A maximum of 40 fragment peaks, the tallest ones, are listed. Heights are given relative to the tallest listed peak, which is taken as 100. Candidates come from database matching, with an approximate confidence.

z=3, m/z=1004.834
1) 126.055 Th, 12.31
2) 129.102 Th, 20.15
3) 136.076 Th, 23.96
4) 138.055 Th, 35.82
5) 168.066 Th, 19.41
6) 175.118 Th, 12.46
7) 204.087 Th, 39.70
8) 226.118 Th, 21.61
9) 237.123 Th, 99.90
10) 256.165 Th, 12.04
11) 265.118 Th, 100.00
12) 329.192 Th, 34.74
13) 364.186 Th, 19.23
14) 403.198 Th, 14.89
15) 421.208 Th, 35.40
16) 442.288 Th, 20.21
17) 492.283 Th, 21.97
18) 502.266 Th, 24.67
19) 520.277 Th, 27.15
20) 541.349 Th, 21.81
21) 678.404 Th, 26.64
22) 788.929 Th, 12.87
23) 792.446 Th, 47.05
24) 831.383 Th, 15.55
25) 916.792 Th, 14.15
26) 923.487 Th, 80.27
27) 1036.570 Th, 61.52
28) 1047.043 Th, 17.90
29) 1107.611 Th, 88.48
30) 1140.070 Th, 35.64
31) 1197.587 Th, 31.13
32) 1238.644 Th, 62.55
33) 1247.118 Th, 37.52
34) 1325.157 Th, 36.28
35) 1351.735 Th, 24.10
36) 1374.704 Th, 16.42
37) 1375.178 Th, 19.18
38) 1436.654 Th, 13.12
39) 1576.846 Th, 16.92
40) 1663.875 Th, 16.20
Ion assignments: y1 +R (175.118), y3 +GP (329.192), y5 +VL (541.349), y6 +H (678.404), y7 +N (792.446), y8 +M (923.487), y9 +I (1036.570), y10 +A (1107.611), y11 +M (1238.644), y12 +L (1351.735), y14 +PQ (1576.846), y14++ (788.929), y15 +S (1663.875), y19++ (1047.043), y21++ +GE (1140.070), y22++ +D (1197.587), y23++ +V (1247.118), y25++ +GV (1325.157), y26++ +V (1374.704), y26+++ (916.792), b2 +TY (265.118), b3 +V (364.186), b4 +G (421.208), b5 +V (520.277), b14 (1436.654), b16++ +PQ (831.383), b4-H2O (403.198), b5-H2O (502.266), a2 (237.123), a5 (492.283), PQ internal (226.118), VGV internal (256.165), imm(Y) (136.076)
Top candidate: TYVGVVDGEKEGDSPQLMAIMNHVLGPR
Match confidence: near certain
Lower-ranked matches: none in contention
Formula: C130H210N36O42S2; Theoretical neutral mass: 3011.4845 Da; Protein match: Villin-1 (Vil1, Q62468); Location: 206-233; Species: Mus musculus; Order taken from the database: T1-Y2, G8-E9, K10-D13, P15-Q16, V24-L25, G26-P27

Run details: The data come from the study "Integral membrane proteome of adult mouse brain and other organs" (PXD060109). Biological source: Mus musculus. Recorded for this sample: genotype: wild type; material: kidney; extract: integral membrane fraction (carbonate-extracted); time: adult. Proteolytic enzyme: trypsin.